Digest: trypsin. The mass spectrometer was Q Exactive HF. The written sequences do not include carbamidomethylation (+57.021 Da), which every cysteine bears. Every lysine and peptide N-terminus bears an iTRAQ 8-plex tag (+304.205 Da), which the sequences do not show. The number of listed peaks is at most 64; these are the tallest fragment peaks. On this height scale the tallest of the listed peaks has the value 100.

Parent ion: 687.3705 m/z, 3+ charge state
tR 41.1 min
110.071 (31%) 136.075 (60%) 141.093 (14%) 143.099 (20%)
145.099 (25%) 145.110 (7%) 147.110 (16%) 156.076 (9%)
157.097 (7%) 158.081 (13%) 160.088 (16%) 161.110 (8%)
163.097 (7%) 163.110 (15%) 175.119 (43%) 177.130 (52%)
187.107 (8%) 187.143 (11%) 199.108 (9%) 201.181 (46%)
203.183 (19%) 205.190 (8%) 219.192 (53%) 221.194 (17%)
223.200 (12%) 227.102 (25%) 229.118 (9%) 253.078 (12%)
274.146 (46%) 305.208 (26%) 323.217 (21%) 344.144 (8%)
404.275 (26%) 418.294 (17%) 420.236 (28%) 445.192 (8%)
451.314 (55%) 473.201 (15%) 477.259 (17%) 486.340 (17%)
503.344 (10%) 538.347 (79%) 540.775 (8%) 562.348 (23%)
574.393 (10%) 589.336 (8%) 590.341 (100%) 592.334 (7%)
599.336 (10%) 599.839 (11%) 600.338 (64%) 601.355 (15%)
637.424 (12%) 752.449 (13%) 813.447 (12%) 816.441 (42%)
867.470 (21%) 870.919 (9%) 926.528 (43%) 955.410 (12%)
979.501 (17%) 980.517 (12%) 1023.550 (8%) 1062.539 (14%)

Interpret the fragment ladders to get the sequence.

Precursor at m/z 687.3705 and 3+, hence neutral mass 2059.090 Da.

The y-ion series, read from the C-terminus, with a start of 19.018 (water plus a proton):
y1 451.314: +432.296 = K(+304.21)
y2 538.347: +87.033 = S
y3 637.424: +99.077 = V
y4 752.449: +115.025 = D
y5 867.470: +115.021 = D
Remainder from the last y ion to MH+: 1192.63 = a gap, left open

Take a proton (1.007) as the start and read the b series from the N-terminus:
b1 420.236: +419.229 = D with the terminal +304.21
b2 477.259: +57.023 = G
b3 590.341: +113.082 = L/I
b5 816.441: +226.100 = a gap that fits E + P (order open)
b6 979.501: +163.060 = Y

Between the cleavages of b 979.501 and y 867.470, by the precursor mass: 214.13 = a gap that fits L/I + T (order open)

These steps get as far as DGL[gap 226.100]Y[gap 214.13]DDVSK, leaving the gaps open. L is written for L/I.

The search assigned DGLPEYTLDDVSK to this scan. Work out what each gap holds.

The gap of 226.100 is PE, calculated 226.095.
The gap of 214.13 is TL, calculated 214.132.
Total: 2059.093 Da calculated, 2059.090 Da from the precursor.

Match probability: 99%
Interpreted peaks:
imm(Y)	136.08
LDD internal	344.14
b1	420.24
TLDD internal	445.19
y1	451.31
b2	477.26
y2	538.35
a3	562.35
b3	590.34
y3	637.42
y4	752.45
b5	816.44
y5	867.47
b6	979.50
b7-H2O	1062.54